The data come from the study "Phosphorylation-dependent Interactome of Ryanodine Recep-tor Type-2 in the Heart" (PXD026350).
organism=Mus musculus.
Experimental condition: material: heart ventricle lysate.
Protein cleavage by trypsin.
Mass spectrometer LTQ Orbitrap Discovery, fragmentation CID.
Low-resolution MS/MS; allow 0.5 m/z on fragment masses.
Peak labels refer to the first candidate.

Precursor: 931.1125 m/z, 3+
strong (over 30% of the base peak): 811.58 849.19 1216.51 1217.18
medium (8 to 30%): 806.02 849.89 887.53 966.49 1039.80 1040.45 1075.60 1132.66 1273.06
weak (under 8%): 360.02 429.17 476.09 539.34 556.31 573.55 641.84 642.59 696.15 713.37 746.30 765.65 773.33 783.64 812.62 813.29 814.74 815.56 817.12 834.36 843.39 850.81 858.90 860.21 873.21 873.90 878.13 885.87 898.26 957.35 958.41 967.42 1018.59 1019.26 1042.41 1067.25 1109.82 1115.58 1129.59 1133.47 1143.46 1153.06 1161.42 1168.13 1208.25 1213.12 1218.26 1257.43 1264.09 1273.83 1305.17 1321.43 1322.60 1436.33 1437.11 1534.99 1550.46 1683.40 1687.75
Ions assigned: 811.58 (y21^3), 843.39 (b8-NH3), 849.19 (y22^3), 860.21 (b8), 887.53 (y14^2), 957.35 (y16-H2O^2), 966.49 (y16^2), 1040.45 (y17^2), 1075.60 (y18^2), 1132.66 (y19^2), 1168.13 (y20^2), 1216.51 (y21^2), 1273.06 (y22^2), 1321.43 (y10), 1322.60 (y10 13C)
Candidate: FVLPANAFASPLQNPDNHC(+71.04)FC(+57.02)TEK, likely
Measured neutral mass: 2790.316 Da